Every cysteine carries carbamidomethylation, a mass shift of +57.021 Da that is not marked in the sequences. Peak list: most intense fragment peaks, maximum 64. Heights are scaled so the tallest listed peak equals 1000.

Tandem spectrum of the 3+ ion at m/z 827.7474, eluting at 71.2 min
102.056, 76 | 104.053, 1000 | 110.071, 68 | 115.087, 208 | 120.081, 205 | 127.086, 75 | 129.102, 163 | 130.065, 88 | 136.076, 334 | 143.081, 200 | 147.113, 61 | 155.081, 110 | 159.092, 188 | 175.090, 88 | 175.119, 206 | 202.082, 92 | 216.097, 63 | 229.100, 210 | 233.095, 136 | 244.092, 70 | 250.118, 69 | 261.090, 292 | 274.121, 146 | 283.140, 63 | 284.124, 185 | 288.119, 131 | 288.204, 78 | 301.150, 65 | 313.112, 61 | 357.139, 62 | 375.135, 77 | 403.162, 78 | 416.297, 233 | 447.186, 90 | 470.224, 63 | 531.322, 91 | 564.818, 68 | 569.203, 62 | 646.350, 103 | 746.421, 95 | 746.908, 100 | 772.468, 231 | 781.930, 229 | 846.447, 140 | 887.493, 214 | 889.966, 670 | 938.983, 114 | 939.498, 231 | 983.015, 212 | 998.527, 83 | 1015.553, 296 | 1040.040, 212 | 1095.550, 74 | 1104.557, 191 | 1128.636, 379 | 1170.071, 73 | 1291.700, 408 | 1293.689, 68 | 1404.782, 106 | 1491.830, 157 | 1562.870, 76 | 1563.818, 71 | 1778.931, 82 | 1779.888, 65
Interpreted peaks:
| m/z | ion |
|---|---|
| 102.06 | Imm-E |
| 104.05 | Imm-M |
| 115.09 | a2 |
| 136.08 | Imm-Y |
| 143.08 | b2 |
| 175.12 | y1 |
| 202.08 | internal-NS |
| 216.10 | internal-EN-CO |
| 233.10 | internal-ME-CO |
| 244.09 | internal-EN |
| 261.09 | internal-ME |
| 274.12 | b3 |
| 283.14 | internal-NSV-H2O |
| 288.12 | internal-SEA |
| 288.20 | y2 |
| 301.15 | internal-NSV |
| 375.14 | internal-MEN |
| 403.16 | b4 |
| 416.30 | y3 |
| 531.32 | y4 |
| 564.82 | y9++ |
| 646.35 | y10++ |
| 746.42 | y12++ |
| 772.47 | y6 |
| 781.93 | y13++ |
| 846.45 | y14++ |
| 887.49 | y7 |
| 889.97 | y15++ |
| 939.50 | y16++ |
| 983.02 | y17++ |
| 998.53 | y8-NH3 |
| 1015.55 | y8 |
| 1040.04 | y18++ |
| 1095.55 | y19-H2O++ |
| 1104.56 | y19++ |
| 1128.64 | y9 |
| 1170.07 | y20++ |
| 1291.70 | y10 |
| 1404.78 | y11 |
| 1491.83 | y12 |
| 1562.87 | y13 |
| 1778.93 | y15 |
Matches: {"AAMENSVSEASLYLQDQLDKLR": 0.99}
Calculated mass: 2480.2217 Da
Protein: Glutamine-rich protein 2 (QRICH2, Q9H0J4)
Location: 1155-1176
Taxon: Homo sapiens

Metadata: The sample was taken from Homo sapiens. Digestion enzyme: trypsin. Fragmentation by HCD.